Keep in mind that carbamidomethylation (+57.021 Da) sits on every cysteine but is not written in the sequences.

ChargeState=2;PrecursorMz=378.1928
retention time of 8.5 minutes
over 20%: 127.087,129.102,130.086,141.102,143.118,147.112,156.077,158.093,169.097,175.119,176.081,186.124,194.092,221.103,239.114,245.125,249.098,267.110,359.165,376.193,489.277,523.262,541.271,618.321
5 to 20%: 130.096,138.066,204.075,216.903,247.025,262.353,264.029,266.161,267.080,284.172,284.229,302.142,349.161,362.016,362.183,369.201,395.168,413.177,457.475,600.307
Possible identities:
- HEIGGSR	firm, 98%
Chemical formula: C30H50N12O11
Theoretical neutral mass: 754.3722 Da
Mass error: -1.5 ppm
Bonds covered: 4 of 6
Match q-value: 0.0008
Species: Proteus mirabilis
Labelled peaks:
y1	175.119
y4	376.193
y5	489.277
y6	618.321
b2	267.110
y1-NH3	158.093
y2-NH3	245.125
y4-NH3	359.165
y6-H2O	600.307
b2-H2O	249.098
b3-H2O	362.183
a2	239.114

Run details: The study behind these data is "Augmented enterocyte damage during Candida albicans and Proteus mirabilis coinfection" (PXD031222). The study covers Candida albicans and Proteus mirabilis HI4320. Conditions of this sample: strain: HI4320; medium: KBM cell culture medium; treatment: none (unconditioned medium); time: 5 h. Protease used: trypsin. MS instrument: Q Exactive HF.